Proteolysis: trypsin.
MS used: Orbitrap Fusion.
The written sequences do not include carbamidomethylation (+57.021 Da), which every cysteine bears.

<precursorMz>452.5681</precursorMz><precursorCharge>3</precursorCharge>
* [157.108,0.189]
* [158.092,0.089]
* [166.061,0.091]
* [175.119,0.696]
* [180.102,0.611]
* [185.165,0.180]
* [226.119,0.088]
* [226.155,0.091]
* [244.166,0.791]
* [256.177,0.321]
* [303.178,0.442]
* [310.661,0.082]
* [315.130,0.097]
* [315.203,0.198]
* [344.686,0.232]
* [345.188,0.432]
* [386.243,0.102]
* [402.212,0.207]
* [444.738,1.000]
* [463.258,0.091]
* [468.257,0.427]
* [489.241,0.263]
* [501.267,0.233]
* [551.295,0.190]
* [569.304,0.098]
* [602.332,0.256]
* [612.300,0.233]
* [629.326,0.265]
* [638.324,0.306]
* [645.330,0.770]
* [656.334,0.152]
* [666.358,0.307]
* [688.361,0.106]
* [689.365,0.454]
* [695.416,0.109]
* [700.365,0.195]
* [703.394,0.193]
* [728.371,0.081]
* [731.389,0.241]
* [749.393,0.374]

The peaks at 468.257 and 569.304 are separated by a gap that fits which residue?
The gap comes to 101.047. The residue that fits is threonine (T), residue mass 101.048.

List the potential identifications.
RVPDTSAQDAAPK
Match confidence: 99%

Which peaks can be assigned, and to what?
y2 (244.166), y3 (315.203), y4 (386.243), y5 (501.267), y6 (629.326), y7 (700.365), b2 (256.177), b4 (468.257), b5 (569.304), b6 (656.334), y2-18 (226.155), y6-17 (612.300), b4-17^2 (226.119), b5-18 (551.295), b6-18 (638.324), AQD internal (315.130)